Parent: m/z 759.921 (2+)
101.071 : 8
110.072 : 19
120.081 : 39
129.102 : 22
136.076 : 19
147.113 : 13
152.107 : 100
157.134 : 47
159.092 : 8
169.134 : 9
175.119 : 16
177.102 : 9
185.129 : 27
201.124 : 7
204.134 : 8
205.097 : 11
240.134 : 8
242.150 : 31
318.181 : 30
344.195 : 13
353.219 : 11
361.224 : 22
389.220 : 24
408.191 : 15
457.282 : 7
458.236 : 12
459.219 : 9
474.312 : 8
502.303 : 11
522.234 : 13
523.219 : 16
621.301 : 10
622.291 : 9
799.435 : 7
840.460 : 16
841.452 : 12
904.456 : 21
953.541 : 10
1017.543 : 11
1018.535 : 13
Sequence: AIGFLLSK[+68.0262]VNGM[+15.9949]GK (confident)
Chemical formula: C69H115N17O19S
Theoretical neutral mass: 1517.8276 Da
Matched intensity: 56%
Cleavages seen: 10 of 13
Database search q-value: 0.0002
Taxon: Escherichia coli
Neutral mass: 1517.827 Da
Order taken from the database: A1-I2, S7-K8, G11-M12
Peak assignments: 157.13 a2 | 120.08 imm(F) | 242.15 b3 | 318.18 IGF internal | 185.13 b2 | 389.22 b4 | 361.22 a4 | 129.10 y1-H2O | 904.46 y8 | 840.46 y8-CH4SO | 408.19 y4 | 522.23 y5 | 147.11 y1 | 344.20 y4-CH4SO | 458.24 y5-CH4SO | 1017.54 y9 | 502.30 b5 | 621.30 y6 | 953.54 y9-CH4SO | 204.13 y2

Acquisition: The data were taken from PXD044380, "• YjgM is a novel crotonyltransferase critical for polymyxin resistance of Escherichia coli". The biological source of the sample is Escherichia coli. The study asks whether lysine crotonylation occurs in Escherichia coli and how the crotonyltransferase YjgM affects polymyxin resistance through crotonylation of PmrA. Crotonylated peptides were enriched from whole-cell protein digests and analysed by LC-MS/MS. Only one wild-type run is deposited here. Recorded for this sample: material: whole-cell protein; genotype: wild type; extract: crotonyl-lysine peptide enrichment. Cleaved with trypsin. Note that the data were acquired on Q Exactive with HCD fragmentation.